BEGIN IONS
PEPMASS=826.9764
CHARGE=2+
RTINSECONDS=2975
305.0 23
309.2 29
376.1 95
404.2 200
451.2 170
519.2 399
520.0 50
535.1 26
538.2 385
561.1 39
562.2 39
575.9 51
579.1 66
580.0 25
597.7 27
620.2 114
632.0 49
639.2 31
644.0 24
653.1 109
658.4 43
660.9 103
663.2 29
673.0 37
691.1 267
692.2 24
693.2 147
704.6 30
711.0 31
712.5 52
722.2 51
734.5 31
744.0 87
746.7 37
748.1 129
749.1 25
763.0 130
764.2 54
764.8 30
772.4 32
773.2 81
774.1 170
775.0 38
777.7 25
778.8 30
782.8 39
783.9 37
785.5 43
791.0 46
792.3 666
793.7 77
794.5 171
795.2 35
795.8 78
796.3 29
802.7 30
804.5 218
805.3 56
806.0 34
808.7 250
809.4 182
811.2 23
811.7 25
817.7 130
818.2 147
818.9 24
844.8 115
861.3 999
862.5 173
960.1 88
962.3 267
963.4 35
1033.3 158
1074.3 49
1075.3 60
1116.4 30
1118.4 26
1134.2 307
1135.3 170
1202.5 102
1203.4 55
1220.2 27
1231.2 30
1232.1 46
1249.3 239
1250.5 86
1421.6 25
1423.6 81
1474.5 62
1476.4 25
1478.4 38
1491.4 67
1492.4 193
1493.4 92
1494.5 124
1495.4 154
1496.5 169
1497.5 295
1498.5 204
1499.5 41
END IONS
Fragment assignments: a1 = 376.1, b1 = 404.2, y1 = 451.2, b2 = 519.2, b2 isotope = 520.0, y2-H2O = 561.1, y2-NH3 = 562.2, y2 = 579.1, y2 isotope = 580.0, b3 = 620.2, a4 = 663.2, b4-H2O = 673.0, b4 = 691.1, b4 isotope = 692.2, y3 = 693.2, b5-H2O = 774.1, b5-H2O isotope = 775.0, b5 = 792.3, p-H2O++ = 817.7, y5 = 861.3, b7 = 960.1, y6 = 962.3, y6 isotope = 963.4, y7 = 1033.3, b8 = 1074.3, y8-H2O = 1116.4, y8 = 1134.2, y8 isotope = 1135.3, b9 = 1202.5, b9 isotope = 1203.4, y9 = 1249.3
Possible peptides:
#1 [TMTpro]-VDTATPANQK[TMTpro] (confidence 99%)
Mods: a TMTpro tag on the N-terminus and a TMTpro tag on K10; Elemental formula: C59[13C]14H123N15[15N]4O23; Share of listed intensity explained: 49%; Cleavages seen: 8 of 9; Measured neutral mass: 1651.938 Da

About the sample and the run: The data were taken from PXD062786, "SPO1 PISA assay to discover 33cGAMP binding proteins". organism=Bacillus phage SPO1. Conditions of this sample: material: phage-infected cell lysate; extract: soluble protein after heat treatment (PISA); multiplexed conditions: buffer control, 3′3′-cGAMP 200 µM, 3′3′-cGG 200 µM; heat gradient 48–58 °C. Enzymatic digestion was performed using trypsin. Recorded with CID fragmentation (instrument: Orbitrap Eclipse). Fragment masses are of low resolution, good to about 0.5 m/z.